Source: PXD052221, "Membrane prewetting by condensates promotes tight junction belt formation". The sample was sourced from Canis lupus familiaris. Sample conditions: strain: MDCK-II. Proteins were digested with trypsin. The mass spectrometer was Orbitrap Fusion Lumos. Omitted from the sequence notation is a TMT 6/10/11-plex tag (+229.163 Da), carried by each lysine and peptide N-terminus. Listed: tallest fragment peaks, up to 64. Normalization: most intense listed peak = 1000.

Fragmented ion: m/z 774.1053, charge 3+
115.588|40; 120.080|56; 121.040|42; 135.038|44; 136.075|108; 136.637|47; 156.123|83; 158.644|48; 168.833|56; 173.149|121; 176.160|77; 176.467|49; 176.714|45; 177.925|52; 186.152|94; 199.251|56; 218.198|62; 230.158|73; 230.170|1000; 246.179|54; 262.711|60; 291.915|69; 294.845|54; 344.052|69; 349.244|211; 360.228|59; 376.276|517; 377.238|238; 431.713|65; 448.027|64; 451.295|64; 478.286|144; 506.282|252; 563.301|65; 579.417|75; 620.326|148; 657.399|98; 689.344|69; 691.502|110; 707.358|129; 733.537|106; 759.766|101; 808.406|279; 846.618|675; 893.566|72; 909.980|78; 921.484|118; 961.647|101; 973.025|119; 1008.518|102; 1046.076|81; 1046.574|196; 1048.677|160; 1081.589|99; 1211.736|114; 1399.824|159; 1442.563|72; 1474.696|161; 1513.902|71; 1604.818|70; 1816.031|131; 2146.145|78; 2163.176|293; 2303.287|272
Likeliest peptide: FEGGSTLSTYSDLKK
ID confidence: almost certain, 99%
Lower-ranked matches: none
Mods: only the fixed ones
Calculated mass: 2319.2931 Da
Mass error: +0.4 ppm
Assignments: cleaved tag = 230.170; y3 = 846.618; y1 = 376.276; b6 = 808.406; b2 = 506.282; b1 = 377.238; a1 = 349.244; b12 = 1474.696; y5 = 1048.677; y8 = 1399.824; b4 = 620.326; a2 = 478.286; b5 = 707.358; b14++ = 973.025; b7 = 921.484; y6 = 1211.736; imm Y = 136.075; y2 = 733.537; b8 = 1008.518; y4 = 961.647; b5-H2O = 689.344; b3 = 563.301; imm F = 120.080